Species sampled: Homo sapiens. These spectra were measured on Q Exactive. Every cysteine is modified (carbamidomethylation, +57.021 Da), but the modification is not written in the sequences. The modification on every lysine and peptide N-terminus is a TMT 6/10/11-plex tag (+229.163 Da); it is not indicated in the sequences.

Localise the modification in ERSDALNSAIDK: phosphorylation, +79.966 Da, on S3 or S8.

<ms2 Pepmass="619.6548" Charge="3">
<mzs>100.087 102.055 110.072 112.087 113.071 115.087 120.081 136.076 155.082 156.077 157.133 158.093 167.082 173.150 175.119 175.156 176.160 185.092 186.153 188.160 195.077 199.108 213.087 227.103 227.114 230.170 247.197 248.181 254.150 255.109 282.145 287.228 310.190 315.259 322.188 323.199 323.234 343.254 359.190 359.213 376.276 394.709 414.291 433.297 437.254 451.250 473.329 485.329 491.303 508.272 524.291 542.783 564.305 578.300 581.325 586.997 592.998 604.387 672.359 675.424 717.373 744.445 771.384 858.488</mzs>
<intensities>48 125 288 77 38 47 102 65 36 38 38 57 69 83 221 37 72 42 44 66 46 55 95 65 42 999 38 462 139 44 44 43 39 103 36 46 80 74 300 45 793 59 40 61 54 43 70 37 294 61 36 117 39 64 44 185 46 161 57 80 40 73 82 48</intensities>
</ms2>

Agreement with b4 2+ at 359.190, b5 2+ at 394.709 and b7 2+ at 508.272 is found for S8 but not for S3. ERSDALNS(+79.97)AIDK, with S8 as the site.

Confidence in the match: confident, 99%
What each peak is: immonium E = 102.06 | immonium R-NH3 = 112.09 | intact tag = 230.17 | b4 2+ = 359.19 | b1 = 359.21 | y1 = 376.28 | b5 2+ = 394.71 | b6 2+ = 451.25 | y2 = 491.30 | b7 2+ = 508.27 | b8-H3PO4 2+ = 542.78 | b9-H3PO4 2+ = 578.30 | p-H3PO4 3+ = 587.00 | y3 = 604.39 | y4 = 675.42 | b4 = 717.37 | y5-H3PO4 = 744.45 | b5-NH3 = 771.38 | y6-H3PO4 = 858.49